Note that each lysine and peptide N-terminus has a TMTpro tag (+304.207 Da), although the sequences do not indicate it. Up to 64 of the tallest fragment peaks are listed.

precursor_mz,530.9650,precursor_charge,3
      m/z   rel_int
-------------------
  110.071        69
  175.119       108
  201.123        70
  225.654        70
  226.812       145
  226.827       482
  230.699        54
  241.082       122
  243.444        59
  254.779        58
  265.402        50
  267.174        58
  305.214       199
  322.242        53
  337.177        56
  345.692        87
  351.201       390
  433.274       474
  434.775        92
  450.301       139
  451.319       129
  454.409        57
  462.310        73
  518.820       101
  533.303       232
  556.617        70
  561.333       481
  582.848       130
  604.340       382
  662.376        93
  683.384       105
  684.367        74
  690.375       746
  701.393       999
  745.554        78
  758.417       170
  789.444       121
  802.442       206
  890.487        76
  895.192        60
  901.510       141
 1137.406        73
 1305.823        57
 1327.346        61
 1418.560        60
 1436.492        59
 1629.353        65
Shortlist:
  QQEVTPAGTSIR (99%)
Formula: C61[13C]7H116N18[15N]2O23; Intensity explained: 63%; Cleavages seen: 8 of 11; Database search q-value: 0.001; Measured neutral mass: 1589.873 Da; Order not shown by the fragments: G8-I11
Peak annotations: y1 = 175.119 | internal VT = 201.123 | cleaved tag = 305.214 | y7++ = 351.201 | b1 = 433.274 | y5 = 533.303 | b2 = 561.333 | y6 = 604.340 | a3 = 662.376 | y7-H2O = 683.384 | y7-NH3 = 684.367 | b3 = 690.375 | y7 = 701.393 | b4 = 789.444 | y8 = 802.442 | b5 = 890.487 | y9 = 901.510

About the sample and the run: Proteins were digested with trypsin. Source instrument: Orbitrap Fusion Lumos.